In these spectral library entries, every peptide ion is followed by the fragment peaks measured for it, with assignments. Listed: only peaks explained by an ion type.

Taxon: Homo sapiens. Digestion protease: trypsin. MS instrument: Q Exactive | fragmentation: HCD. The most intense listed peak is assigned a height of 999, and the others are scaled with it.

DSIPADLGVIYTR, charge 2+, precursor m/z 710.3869
136.0772 480 Y immonium
175.1205 230 y1
203.0676 88 b2
298.1417 129 b3-H2O
439.2354 155 y3
552.3237 133 y4
552.8157 403 y10²⁺
708.4117 488 y6
821.4850 269 y7
1007.5497 237 y9
1104.6165 999 y10
Posterior probability: 0.99

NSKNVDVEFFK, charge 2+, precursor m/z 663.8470
102.0564 104 E immonium
120.0822 999 F immonium
129.1036 828 y1-H2O
130.0881 378 y1-NH3
147.1151 775 y1
202.0853 339 b2
294.1855 505 y2
441.2556 633 y3
554.7952 99 y9-NH3²⁺
563.3050 120 y9²⁺
883.4518 188 y7
997.5058 114 y8
1125.5985 257 y9
1162.5342 95 b10-H2O
Posterior probability: 0.99

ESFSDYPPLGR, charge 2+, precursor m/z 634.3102
102.0566 82 a1
120.0822 999 F immonium
136.0771 401 Y immonium
175.1208 247 y1
189.0896 78 a2
199.0726 127 b2-H2O
217.0848 106 b2
232.1447 83 y2
270.1730 85 y5²⁺
332.1287 71 int FSD-H2O
346.1430 154 b3-H2O
350.1388 65 int FSD
442.2835 188 y4
539.3364 872 y5
561.2713 51 y10-NH3²⁺
702.4047 373 y6
817.4291 212 y7
904.4680 306 y8
1051.5386 80 y9
Posterior probability: 0.99